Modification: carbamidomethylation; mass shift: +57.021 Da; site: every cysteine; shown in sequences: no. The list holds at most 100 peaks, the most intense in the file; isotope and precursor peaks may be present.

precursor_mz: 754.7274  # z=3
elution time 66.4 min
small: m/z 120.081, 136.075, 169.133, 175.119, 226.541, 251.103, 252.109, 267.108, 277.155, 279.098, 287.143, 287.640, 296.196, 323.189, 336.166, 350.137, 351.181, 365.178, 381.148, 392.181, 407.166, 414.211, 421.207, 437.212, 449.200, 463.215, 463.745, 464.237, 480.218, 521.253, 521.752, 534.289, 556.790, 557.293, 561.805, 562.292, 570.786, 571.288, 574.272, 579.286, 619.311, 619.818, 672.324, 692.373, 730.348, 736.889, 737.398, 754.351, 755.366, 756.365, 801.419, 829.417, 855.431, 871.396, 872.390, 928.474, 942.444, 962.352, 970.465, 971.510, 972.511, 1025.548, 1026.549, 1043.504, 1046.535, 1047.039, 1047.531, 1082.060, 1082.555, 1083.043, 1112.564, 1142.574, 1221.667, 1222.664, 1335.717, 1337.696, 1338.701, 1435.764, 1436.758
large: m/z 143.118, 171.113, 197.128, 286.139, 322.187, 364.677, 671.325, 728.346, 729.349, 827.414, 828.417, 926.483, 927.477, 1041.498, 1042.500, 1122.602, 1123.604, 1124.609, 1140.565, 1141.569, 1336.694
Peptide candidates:
* VADYLVEHNVPVVVGPHDFR | 99%
PTMs: none; Chemical formula: C104H156N28O29; Precursor mass error: +0.5 ppm; Explained intensity: 88%; From protein: Amidohydrolase, imidazolonepropionase (Ferpe_0662, H9UB97); Observed mass: 2261.160 Da; Order taken from the database: none
Interpreted peaks: 175.119 -> y1 +R, 322.187 -> y2 +F, 437.212 -> y3 +D, 574.272 -> y4 +H, 287.640 -> y4++, 671.325 -> y5 +P, 336.166 -> y5++, 728.346 -> y6 +G, 364.677 -> y6++, 827.414 -> y7 +V, 414.211 -> y7++, 926.483 -> y8 +V, 463.745 -> y8++, 1025.548 -> y9 +V, 1122.602 -> y10 +P, 561.805 -> y10++, 1221.667 -> y11 +V, 1335.717 -> y12 +N, 736.889 -> y13++ +H, 801.419 -> y14++ +E, 1046.535 -> y18++, 1082.060 -> y19++ +A, 171.113 -> b2 +VA, 286.139 -> b3 +D, 449.200 -> b4 +Y, 562.292 -> b5 +L, 464.237 -> b8++ +VEH, 1041.498 -> b9 +N, 521.253 -> b9++, 1140.565 -> b10 +V, 570.786 -> b10++, 619.311 -> b11++ +P, 1336.694 -> b12 +V, 1435.764 -> b13 +V, 143.118 -> a2, 421.207 -> a4, 534.289 -> a5, 1112.564 -> a10, 169.133 -> int. VP-CO, 197.128 -> int. VP, 251.103 -> int. DY-CO, 252.109 -> int. HN, 267.108 -> int. EH, 277.155 -> int. YL, 279.098 -> int. DY, 296.196 -> int. VPV, 350.137 -> int. ADY, 381.148 -> int. EHN, 392.181 -> int. DYL, 407.166 -> int. GPHD, 463.215 -> int. ADYL, 480.218 -> int. VEHN, 120.081 -> Imm-F, 136.075 -> Imm-Y, 287.143 -> b3 iso1, 323.189 -> y2 iso1, 365.178 -> y6++ iso1, 521.752 -> b9++ iso1, 571.288 -> b10++ iso1, 619.818 -> b11++ iso1, 672.324 -> y5 iso1, 729.349 -> y6 iso1, 730.348 -> y6 iso2, 828.417 -> y7 iso1, 829.417 -> y7 iso2, 1026.549 -> y9 iso1, 1042.500 -> b9 iso1, 1043.504 -> b9 iso2, 1047.039 -> y18++ iso1, 1047.531 -> y18++ iso2, 1082.555 -> y19++ iso1, 1123.604 -> y10 iso1, 1124.609 -> y10 iso2, 1141.569 -> b10 iso1, 1142.574 -> b10 iso2, 1222.664 -> y11 iso1, 1337.696 -> b12 iso1, 1338.701 -> b12 iso2, 1436.758 -> b13 iso1

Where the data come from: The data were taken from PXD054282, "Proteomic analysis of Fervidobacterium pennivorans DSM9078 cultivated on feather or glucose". The specimen is from Fervidobacterium pennivorans DSM 9078. Sample details: strain: DSM 9078; genome: CP003260. The protein sample was treated with trypsin for digestion. Acquired on Orbitrap Exploris 480.